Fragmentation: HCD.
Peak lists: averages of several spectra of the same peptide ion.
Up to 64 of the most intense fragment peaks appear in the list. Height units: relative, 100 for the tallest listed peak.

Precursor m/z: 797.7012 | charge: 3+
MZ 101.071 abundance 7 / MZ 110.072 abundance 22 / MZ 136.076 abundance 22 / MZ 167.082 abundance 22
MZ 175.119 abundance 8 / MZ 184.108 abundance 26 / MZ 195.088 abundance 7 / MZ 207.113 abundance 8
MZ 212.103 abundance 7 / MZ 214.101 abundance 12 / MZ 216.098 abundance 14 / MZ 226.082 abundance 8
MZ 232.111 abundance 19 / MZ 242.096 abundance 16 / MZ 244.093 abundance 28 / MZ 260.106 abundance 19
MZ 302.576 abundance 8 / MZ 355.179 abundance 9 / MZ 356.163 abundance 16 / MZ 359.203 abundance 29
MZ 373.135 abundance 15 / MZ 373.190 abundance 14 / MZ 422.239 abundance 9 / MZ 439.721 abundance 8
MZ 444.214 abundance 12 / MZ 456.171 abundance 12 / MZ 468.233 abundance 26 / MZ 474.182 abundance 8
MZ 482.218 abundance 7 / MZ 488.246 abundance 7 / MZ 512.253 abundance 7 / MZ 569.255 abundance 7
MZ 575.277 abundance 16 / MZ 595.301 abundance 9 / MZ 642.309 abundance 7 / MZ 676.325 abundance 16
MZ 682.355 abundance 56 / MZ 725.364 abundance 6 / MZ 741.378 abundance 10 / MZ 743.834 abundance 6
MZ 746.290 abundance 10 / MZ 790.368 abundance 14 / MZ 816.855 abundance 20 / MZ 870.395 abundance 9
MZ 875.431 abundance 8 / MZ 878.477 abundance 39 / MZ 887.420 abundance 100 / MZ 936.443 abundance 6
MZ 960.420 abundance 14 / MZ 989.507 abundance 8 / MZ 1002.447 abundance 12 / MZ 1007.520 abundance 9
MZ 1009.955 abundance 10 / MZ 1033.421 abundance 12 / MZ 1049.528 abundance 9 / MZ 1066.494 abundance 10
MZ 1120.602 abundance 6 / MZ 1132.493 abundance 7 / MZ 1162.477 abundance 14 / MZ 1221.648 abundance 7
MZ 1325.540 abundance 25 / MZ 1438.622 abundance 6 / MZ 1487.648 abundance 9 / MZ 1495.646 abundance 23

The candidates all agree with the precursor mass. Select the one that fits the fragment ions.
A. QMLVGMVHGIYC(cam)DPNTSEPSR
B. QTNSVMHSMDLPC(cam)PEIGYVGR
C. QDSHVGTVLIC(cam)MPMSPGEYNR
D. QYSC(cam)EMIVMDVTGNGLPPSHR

Pick A, QMLVGMVHGIYC(cam)DPNTSEPSR. Matched fragment ions of the b and y series: 19 for A, 1 for B, 2 for C and 1 for D.

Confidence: 99%
Annotated peaks: a1 at 101.071 | immonium H at 110.072 | immonium Y at 136.076 | y1 at 175.119 | int(PN-CO) at 184.108 | int(HG) at 195.088 | int(PN) at 212.103 | int(NT) at 216.098 | a2 at 232.111 | b2-H2O at 242.096 | b2 at 260.106 | b3-H2O at 355.179 | b3-NH3 at 356.163 | y3 at 359.203 | b3 at 373.190 | b8-H2O++ at 439.721 | y8++ at 444.214 | b9-H2O++ at 468.233 | y4 at 488.246 | b5-NH3 at 512.253 | y5 at 575.277 | b6-H2O at 642.309 | y6 at 676.325 | b7-H2O at 741.378 | b13-H2O++ at 743.834 | y7 at 790.368 | y14++ at 816.855 | y8-NH3 at 870.395 | y8 at 887.420 | b9-NH3 at 936.443 | y17++ at 960.420 | y9 at 1002.447 | y18++ at 1009.955 | b10-NH3 at 1049.528 | y19++ at 1066.494 | y10 at 1162.477 | y11 at 1325.540 | y12 at 1438.622 | b13-NH3 at 1487.648 | y13 at 1495.646